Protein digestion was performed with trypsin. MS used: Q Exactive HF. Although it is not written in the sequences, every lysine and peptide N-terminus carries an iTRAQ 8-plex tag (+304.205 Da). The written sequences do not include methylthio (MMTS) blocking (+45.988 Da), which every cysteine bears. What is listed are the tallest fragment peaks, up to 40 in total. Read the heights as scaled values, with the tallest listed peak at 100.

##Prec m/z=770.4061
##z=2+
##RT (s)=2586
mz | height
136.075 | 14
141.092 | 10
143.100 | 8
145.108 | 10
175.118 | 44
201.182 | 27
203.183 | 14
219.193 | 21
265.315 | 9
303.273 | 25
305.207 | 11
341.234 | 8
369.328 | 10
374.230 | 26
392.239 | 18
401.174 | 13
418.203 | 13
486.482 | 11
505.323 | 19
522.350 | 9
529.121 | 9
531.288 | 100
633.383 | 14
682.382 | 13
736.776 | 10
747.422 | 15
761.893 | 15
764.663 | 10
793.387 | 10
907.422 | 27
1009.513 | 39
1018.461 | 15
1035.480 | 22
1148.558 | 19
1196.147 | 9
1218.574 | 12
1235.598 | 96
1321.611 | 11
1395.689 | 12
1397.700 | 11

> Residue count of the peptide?
The peptide has 11 residues.

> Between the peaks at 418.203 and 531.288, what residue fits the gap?
Spacing 113.085 -> leucine or isoleucine (L/I), residue mass 113.084.

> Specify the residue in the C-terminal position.
Arginine, i.e. R.

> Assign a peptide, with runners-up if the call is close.
SLQNFDIGGER
Match probability: 99%

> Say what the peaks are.
175.12 = y1, 418.20 = y4, 531.29 = y5, 793.39 = y7, 907.42 = y8, 1035.48 = y9, 1148.56 = y10, 392.24 = b1, 505.32 = b2, 633.38 = b3, 747.42 = b4, 1009.51 = b6, 401.17 = y4-NH3, 1018.46 = y9-NH3, 761.89 = parent-NH3²⁺

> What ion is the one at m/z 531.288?
Identity of m/z 531.288: y5 - the last 5 residues (IGGER), charge 1+.